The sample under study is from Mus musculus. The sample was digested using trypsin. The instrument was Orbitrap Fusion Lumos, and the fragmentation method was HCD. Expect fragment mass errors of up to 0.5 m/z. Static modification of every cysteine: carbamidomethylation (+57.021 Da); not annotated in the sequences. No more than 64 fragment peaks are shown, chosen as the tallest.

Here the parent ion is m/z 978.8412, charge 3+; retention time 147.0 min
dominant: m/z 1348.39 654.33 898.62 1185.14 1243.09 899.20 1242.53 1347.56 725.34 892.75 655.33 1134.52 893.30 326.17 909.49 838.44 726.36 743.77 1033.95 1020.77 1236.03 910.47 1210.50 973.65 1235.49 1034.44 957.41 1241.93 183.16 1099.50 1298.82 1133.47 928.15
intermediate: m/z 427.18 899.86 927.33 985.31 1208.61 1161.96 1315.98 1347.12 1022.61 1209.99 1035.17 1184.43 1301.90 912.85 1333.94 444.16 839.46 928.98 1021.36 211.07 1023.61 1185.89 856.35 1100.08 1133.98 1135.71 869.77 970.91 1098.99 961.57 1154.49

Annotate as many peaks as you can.
444.16 [y4]; 654.33 [y6]; 725.34 [y7]; 838.44 [y8]; 909.49 [y9]; 1022.61 [y10]; 1208.61 [y11]; 869.77 [y16²⁺]; 927.33 [y17²⁺]; 1033.95 [y19²⁺]; 1098.99 [y20²⁺]; 1134.52 [y21²⁺]; 1184.43 [y22²⁺]; 1242.53 [y23²⁺]; 1298.82 [y24²⁺]; 1347.56 [y25²⁺]; 898.62 [y25³⁺]; 957.41 [b18²⁺]; 427.18 [y4-NH3]; 655.33 [y6 M+1]; 839.46 [y8 M+1]; 1023.61 [y10 M+1]

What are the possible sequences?
AGLPLDTAETLDM(+15.99)GSHTWLALAPLPTAR - 0.99

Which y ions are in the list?
y4, y6, y7, y8, y9, y10, y11, y16, y17, y19, y20, y21, y22, y23, y24 and y25.

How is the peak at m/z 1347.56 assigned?
Peak at m/z 1347.56, assigned y25²⁺: the last 25 residues (PLDTAETLDMGSHTWLALAPLPTAR), charge 2+.

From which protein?
Kelch domain-containing protein 8B (Klhdc8b, Q9D2D9), residues 42 to 69.